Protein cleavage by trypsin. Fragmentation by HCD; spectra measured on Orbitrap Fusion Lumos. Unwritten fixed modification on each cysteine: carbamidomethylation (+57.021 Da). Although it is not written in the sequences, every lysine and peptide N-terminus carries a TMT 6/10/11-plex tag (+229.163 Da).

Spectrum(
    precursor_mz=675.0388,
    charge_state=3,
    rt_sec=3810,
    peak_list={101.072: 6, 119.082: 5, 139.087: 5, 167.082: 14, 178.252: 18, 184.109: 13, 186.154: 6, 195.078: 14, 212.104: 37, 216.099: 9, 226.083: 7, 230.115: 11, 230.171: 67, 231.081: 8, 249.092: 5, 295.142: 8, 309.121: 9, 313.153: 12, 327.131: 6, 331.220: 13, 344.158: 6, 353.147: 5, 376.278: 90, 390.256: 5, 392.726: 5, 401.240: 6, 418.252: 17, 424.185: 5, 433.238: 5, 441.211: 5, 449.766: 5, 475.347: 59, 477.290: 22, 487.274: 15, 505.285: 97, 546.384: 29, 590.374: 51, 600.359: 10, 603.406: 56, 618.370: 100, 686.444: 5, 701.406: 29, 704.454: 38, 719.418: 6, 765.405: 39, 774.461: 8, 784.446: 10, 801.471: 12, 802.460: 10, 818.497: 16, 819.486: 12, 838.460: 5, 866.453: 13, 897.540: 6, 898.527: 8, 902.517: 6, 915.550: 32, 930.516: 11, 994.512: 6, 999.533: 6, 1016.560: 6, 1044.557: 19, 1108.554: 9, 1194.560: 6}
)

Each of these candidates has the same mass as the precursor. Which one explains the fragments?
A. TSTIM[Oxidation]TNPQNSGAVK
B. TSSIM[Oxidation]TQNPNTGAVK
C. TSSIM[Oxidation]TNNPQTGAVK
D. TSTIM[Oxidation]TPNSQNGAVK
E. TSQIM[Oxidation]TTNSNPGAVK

Selected: B, TSSIM[Oxidation]TQNPNTGAVK. Tally of matched b and y ions: 7 for A, 15 for B, 11 for C, 6 for D and 6 for E.

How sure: 99%
Peak annotations:
376.28 y1
475.35 y2
546.38 y3
603.41 y4
704.45 y5
818.50 y6
915.55 y7
331.22 b1
418.25 b2
505.29 b3
618.37 b4
765.41 b5
866.45 b6
994.51 b7
1108.55 b8
686.44 y5-H2O
801.47 y6-NH3
401.24 y6-NH3^2
897.54 y7-H2O
898.53 y7-NH3
449.77 y7-NH3^2
487.27 b3-H2O
600.36 b4-H2O
701.41 b5-CH4SO
802.46 b6-CH4SO
930.52 b7-CH4SO
1044.56 b8-CH4SO
390.26 a2
477.29 a3
590.37 a4
838.46 a6
184.11 int. NP-CO
212.10 int. NP
216.10 int. NT
230.12 int. TQ
231.08 int. M[Oxidation]T-H2O
249.09 int. M[Oxidation]T
295.14 int. PNT-H2O
313.15 int. PNT
344.16 int. TQN
441.21 int. TQNP
101.07 Imm-Q
230.17 intact tag